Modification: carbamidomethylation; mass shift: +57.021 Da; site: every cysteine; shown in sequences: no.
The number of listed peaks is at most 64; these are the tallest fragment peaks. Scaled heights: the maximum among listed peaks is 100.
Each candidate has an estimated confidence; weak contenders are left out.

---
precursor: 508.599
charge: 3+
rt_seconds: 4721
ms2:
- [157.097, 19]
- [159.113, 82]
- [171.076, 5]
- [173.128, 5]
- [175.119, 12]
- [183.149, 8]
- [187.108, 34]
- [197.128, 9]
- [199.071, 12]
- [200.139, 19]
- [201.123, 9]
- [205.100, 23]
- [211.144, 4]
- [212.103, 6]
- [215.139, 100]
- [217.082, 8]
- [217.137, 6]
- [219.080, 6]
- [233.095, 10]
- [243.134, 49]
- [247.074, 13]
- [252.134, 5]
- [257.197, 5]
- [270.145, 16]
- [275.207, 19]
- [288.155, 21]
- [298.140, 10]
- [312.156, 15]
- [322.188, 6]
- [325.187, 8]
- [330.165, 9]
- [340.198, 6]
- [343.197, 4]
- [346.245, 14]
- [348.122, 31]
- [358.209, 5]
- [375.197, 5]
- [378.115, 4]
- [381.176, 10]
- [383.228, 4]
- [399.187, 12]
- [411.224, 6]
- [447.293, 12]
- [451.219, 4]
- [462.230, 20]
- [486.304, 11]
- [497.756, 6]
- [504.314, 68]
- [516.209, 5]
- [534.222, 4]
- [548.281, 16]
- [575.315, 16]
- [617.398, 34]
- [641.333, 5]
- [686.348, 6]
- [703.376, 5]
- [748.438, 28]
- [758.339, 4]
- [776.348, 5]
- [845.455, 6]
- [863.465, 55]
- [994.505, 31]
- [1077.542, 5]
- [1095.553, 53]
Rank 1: LESVTMDMLGTAKK (0.99)
Modifications: none
Molecular formula: C64H114N16O22S2
Calculated mass: 1522.7735 Da
Protein's organism: Ruegeria pomeroyi
Neutral mass: 1522.775 Da
What each peak is:
159.113: internal-SV-CO
173.128: internal-VT-CO
187.108: internal-SV
199.071: internal-ES-H2O
200.139: internal-AK
201.123: internal-VT
205.100: internal-TM-CO
215.139: a2
217.082: internal-ES
219.080: internal-MD-CO
233.095: internal-TM
243.134: b2
247.074: internal-MD
257.197: y2-H2O
270.145: internal-SVT-H2O
275.207: y2
288.155: internal-SVT
312.156: b3-H2O
330.165: b3
343.197: internal-LGTA
346.245: y3
348.122: internal-TMD
358.209: internal-GTAK
378.115: internal-MDM
411.224: b4-H2O
447.293: y4
486.304: y5-H2O
497.756: y9++
504.314: y5
548.281: y10++
617.398: y6
641.333: y12++
748.438: y7
758.339: b7-H2O
776.348: b7
845.455: y8-H2O
863.465: y8
994.505: y9
1077.542: y10-H2O
1095.553: y10

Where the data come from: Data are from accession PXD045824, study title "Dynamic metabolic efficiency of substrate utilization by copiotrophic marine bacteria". Species in the dataset: Alteromonas macleodii and Ruegeria pomeroyi DSS-3. Experimental condition: strain: DSS-3; material: cells; medium: glucose + acetate. The proteins had been digested by trypsin. Acquired on Orbitrap Fusion.